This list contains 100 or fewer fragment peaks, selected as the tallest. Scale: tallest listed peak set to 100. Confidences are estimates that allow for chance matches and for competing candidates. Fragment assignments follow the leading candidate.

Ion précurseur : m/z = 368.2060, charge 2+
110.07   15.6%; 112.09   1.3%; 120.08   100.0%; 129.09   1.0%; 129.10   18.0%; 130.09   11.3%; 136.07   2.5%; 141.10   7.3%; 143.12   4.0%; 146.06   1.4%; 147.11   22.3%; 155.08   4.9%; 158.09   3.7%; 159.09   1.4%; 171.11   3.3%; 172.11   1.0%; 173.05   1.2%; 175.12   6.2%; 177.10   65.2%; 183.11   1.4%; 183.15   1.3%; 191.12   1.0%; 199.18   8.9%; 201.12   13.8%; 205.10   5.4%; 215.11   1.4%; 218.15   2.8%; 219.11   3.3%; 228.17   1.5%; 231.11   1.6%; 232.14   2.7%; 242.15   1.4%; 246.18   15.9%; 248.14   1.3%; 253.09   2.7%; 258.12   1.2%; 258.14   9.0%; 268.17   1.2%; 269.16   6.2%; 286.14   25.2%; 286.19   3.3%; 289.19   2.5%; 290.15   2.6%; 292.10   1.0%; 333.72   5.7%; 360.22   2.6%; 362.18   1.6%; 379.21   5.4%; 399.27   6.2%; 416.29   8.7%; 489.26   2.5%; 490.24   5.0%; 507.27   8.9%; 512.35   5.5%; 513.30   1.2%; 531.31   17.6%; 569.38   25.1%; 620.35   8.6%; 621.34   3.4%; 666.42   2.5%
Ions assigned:
  147.11 y1
  246.18 y2
  416.29 y4
  531.31 y5
  205.10 b2
  129.10 y1-H2O
  130.09 y1-NH3
  228.17 y2-H2O
  513.30 y5-H2O
  177.10 a2
  143.12 internal-GL-CO
  171.11 internal-GL
  173.05 internal-DG
  286.14 internal-DGL
  120.08 F immonium
Candidate sequences: {"GFDGLVK": "good, 95%"}
Formula: C34H54N8O10; Monoisotopic mass: 734.3963 Da; Error: +1.6 ppm; Share of listed intensity explained: 60%; Bond coverage: 4 of 6; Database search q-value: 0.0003; Protein: Zinc-containing alcohol dehydrogenase (mig-6, Q7S0R4); Location: 18-24; Observed mass: 734.397 Da; Order not fixed by the main ion series: G1-F2, G4-L5

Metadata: Organism: Neurospora crassa. Mycelia lysed, reduced, alkylated, trypsin digested, C18 desalted; 200 µg peptides enriched for phosphopeptides by Fe3+-NTA IMAC; label-free LC-MS/MS on Q Exactive (HF) for global and phospho-proteome. Sample details: strain: FGSC 2489; genotype: wild type; medium: Vogel's salts, pre-grown on 2% sucrose; treatment: glucomannodextrins; dose: 2 mM; time: 2 minute. Digestion was done with trypsin.